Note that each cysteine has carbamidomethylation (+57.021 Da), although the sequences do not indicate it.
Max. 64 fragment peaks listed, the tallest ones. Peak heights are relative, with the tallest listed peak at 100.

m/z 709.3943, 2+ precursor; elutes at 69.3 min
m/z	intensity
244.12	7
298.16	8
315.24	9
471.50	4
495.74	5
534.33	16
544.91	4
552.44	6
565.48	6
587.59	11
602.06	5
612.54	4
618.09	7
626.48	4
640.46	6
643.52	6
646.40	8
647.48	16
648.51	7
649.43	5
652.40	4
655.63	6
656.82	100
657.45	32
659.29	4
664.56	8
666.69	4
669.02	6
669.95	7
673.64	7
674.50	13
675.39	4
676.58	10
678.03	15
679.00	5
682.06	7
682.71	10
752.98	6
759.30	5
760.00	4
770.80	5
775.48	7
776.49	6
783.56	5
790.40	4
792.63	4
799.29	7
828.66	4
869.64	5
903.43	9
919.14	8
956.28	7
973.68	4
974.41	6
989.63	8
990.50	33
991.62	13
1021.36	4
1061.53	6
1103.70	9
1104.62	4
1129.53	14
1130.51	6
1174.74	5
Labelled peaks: 534.33: y4; 647.48: y5; 775.48: y6; 903.43: y7; 990.50: y8; 1103.70: y9; 1174.74: y10; 652.40: y11^2; 244.12: b2; 315.24: b3; 1021.36: b9; 648.51: y5 iso1; 991.62: y8 iso1; 1104.62: y9 iso1
Likeliest peptide: NEAISQQLHVLR(+10.01)
Confidence: 0.99
Explained intensity: 24% | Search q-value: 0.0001 | From protein: Ectopic P granules protein 5 homolog (EPG5, Q9HCE0) | Precursor neutral mass: 1416.774 Da | Stretches of unproven order: V10-R12

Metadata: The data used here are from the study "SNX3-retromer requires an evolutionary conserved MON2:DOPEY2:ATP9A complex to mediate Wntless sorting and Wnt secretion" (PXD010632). Sample species: Homo sapiens. Sample details: strain: RPE-1; material: cell lysate; extract: GFP nanotrap immunoprecipitation; silac channels: GFP (light), GFP-SNX3 (medium), GFP-SNX12 (heavy). Digestion protease: trypsin. Mass spectrometer LTQ Orbitrap Velos, fragmentation CID. Fragments were measured at unit resolution, so match them within 0.5 m/z.